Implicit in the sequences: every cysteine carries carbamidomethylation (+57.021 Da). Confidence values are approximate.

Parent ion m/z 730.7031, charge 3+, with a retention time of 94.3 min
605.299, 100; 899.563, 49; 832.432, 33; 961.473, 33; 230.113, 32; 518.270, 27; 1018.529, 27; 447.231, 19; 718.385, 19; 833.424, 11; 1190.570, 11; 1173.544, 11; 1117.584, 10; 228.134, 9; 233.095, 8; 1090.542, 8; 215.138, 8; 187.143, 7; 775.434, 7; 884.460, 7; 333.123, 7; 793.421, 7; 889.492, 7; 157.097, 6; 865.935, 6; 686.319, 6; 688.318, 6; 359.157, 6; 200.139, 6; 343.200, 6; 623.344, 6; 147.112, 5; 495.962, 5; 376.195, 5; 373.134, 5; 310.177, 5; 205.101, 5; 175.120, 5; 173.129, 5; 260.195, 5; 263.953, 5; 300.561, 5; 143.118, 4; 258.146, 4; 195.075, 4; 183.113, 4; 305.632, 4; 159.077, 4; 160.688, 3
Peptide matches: {"LTSTVDNLGVTQENLSAANSR": "99%"}
Molecular formula: C89H152N28O36 | Calculated monoisotopic mass: 2189.0924 Da | Share of listed intensity explained: 60% | Backbone bonds with an ion: 10 of 20 | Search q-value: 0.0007 | Neutral mass: 2189.087 Da
Interpreted peaks: internal-GV at 157.097; internal-SA at 159.077; y1 at 175.120; a2 at 187.143; internal-NL-CO at 200.139; b2 at 215.138; internal-NL at 228.134; internal-TQ at 230.113; internal-GVT at 258.146; internal-LSAA at 343.200; internal-TQE at 359.157; y3 at 376.195; y4 at 447.231; y5 at 518.270; y6 at 605.299; y7 at 718.385; y8 at 832.432; y9 at 961.473; y11-NH3 at 1173.544; y11 at 1190.570

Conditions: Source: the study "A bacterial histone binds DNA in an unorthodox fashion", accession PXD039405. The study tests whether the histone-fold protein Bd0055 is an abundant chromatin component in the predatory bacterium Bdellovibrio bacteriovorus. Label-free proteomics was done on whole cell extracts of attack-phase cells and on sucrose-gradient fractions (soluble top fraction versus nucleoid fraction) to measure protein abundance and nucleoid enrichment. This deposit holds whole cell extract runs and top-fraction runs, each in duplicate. Experimental condition: organism: Bdellovibrio bacteriovorus; material: cells; extract: whole cell extract; method: Q Exactive, HCD, 120 min gradient. Enzyme used for proteolysis: trypsin. Fragmentation method: HCD.